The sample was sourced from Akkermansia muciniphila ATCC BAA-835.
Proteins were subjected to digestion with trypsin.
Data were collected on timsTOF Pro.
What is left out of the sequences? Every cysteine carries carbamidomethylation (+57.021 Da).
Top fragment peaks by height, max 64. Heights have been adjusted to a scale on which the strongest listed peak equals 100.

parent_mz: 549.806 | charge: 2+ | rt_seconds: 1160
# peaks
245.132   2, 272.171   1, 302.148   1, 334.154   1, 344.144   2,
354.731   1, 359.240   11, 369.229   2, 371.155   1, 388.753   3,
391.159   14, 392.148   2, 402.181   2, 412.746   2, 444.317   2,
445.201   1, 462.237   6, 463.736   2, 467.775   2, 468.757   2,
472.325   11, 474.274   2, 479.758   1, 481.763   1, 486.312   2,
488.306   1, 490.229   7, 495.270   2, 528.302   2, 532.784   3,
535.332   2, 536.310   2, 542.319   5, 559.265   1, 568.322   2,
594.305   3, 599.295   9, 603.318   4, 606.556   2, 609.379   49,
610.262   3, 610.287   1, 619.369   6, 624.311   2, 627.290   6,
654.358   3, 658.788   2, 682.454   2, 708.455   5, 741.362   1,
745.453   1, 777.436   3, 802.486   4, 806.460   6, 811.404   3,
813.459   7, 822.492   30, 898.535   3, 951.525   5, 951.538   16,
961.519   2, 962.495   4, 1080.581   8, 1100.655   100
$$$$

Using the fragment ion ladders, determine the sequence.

The neutral mass calculated from the precursor m/z 549.806 and charge 2+ is 1097.597 Da.

y ladder (C-terminus first), start = water + proton (19.018):
y(n) 359.240: +340.222 = a stretch of undetermined residues
y(n) 472.325: +113.085 = L/I
y(n) 609.379: +137.054 = H
y(n) 708.455: +99.076 = V
y(n) 822.492: +114.037 = N
y(n) 951.538: +129.046 = E
Last y ion to MH+: 147.07 = F

We read the b series from the N-terminus, starting from a proton (1.007):
b(n) 391.159: +390.152 = a stretch of undetermined residues
b(n) 490.229: +99.070 = V
b(n) 627.290: +137.061 = H
b(n) 811.404: +184.114 = tentatively A + L/I, order unknown
Remaining mass between the last b ion and MH+ - H2O: 269.19 = tentatively L/I + R, order unknown

Between the cleavages of b 811.404 and y 359.240, by the precursor mass: 71.03 = A

Together the steps give FENVHLA<269.19>, with each open stretch written as its mass. L is written for L/I.

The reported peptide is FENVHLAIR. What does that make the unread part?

IR accounts for the 269.19 gap (calc. 269.185).
Total: 1097.598 Da calculated, 1097.597 Da from the precursor.

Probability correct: 0.99
Identified fragments: y3 = 359.240, y4 = 472.325, y5 = 609.379, y6 = 708.455, y6²⁺ = 354.731, y7 = 822.492, y8 = 951.538, b3 = 391.159, b4 = 490.229, b5 = 627.290, b7 = 811.404, b5-NH3 = 610.262, a4 = 462.237, a5 = 599.295